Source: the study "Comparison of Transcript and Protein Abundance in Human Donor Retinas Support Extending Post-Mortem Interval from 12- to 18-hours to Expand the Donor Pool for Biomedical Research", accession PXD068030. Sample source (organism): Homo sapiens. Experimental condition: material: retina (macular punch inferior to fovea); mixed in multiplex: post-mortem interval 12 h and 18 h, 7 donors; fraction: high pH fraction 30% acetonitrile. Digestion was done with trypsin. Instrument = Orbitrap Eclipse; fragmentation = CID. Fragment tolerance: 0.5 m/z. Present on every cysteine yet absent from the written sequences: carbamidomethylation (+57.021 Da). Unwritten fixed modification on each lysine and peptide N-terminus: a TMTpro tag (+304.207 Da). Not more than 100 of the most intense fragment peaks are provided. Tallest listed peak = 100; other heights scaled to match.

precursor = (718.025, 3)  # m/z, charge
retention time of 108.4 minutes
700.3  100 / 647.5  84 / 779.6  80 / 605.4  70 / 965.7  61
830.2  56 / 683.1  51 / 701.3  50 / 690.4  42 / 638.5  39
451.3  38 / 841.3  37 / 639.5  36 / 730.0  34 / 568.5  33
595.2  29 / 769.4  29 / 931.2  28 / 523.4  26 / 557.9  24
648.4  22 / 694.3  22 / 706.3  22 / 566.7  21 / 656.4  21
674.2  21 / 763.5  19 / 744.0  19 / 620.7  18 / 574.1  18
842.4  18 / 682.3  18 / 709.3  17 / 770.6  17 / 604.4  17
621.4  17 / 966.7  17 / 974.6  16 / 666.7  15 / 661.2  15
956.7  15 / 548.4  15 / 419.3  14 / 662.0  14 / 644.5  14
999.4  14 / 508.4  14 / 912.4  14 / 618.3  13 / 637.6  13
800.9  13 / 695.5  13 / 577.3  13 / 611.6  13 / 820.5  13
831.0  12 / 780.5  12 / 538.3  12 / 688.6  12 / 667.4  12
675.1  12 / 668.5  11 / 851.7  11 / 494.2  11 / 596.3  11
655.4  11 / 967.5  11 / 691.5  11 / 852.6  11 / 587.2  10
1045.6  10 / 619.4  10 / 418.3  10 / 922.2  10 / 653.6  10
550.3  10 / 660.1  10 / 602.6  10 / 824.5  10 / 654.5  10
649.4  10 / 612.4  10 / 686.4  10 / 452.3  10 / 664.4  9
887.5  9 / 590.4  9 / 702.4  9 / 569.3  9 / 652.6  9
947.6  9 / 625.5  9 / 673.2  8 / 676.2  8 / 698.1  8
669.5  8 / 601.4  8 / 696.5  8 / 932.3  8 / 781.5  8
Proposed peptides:
1. IYTSPTWSAFVTDSSW (prob. 0.90)
Mods: only the fixed ones | Formula: C95[13C]7H143N19[15N]2O30 | Calculated mass: 2151.0485 Da | Bonds covered: 12 of 15 | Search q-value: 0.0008 | Source protein: Galectin-3-binding protein (LGALS3BP, Q08380) | Species: Homo sapiens | Residues the ladder does not order: Y2-T3, P5-W7
Ions assigned: 418.3: b1; 494.2: y4; 595.2: y5; 596.3: y5+i; 647.5: b9-18^2; 656.4: b9^2; 682.3: b3; 694.3: y6; 730.0: b10^2; 769.4: b4; 770.6: b4+i; 779.6: b11^2; 830.2: b12^2; 841.3: y7; 842.4: y7+i; 887.5: b13^2; 912.4: y8; 931.2: b14^2; 965.7: b15-18^2; 974.6: b15^2; 999.4: y9